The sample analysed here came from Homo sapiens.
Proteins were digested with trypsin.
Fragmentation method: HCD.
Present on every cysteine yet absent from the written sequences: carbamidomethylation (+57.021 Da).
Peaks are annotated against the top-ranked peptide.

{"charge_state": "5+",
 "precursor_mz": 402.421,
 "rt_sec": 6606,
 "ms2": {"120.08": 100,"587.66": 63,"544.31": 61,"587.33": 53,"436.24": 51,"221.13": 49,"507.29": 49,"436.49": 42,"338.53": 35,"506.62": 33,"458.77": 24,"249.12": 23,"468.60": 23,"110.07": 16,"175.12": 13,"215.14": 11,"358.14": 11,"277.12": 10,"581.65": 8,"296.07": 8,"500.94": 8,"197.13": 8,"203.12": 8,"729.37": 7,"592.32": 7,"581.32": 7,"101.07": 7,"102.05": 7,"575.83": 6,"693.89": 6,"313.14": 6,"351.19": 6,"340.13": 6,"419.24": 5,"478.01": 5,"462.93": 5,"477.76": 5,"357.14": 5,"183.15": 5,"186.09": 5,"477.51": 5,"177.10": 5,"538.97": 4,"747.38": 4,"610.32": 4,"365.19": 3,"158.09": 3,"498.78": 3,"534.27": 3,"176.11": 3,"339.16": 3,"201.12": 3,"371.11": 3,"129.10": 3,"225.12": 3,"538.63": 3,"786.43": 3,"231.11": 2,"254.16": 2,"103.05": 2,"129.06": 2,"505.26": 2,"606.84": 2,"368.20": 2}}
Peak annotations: 102.05 [imm(E)], 110.07 [imm(H)], 120.08 [imm(F)], 175.12 [y1], 221.13 [a2], 231.11 [b2-H2O], 249.12 [b2], 254.16 [int PR], 277.12 [int FE], 338.53 [y8^3], 419.24 [y3], 458.77 [y7^2], 468.60 [y11^3], 498.78 [y8-NH3^2], 505.26 [int NPRH], 506.62 [y12^3], 507.29 [y8^2], 534.27 [y4], 544.31 [y13^3], 575.83 [y9^2], 587.33 [y14^3], 587.66 [y14^3 M+1], 693.89 [y11-NH3^2], 786.43 [y6-NH3]
Interpretation: TFEINPRHPLIRDMLR [firm]
Formula: C89H146N28O23S; Bonds covered: 10 of 15; Observed mass: 2007.069 Da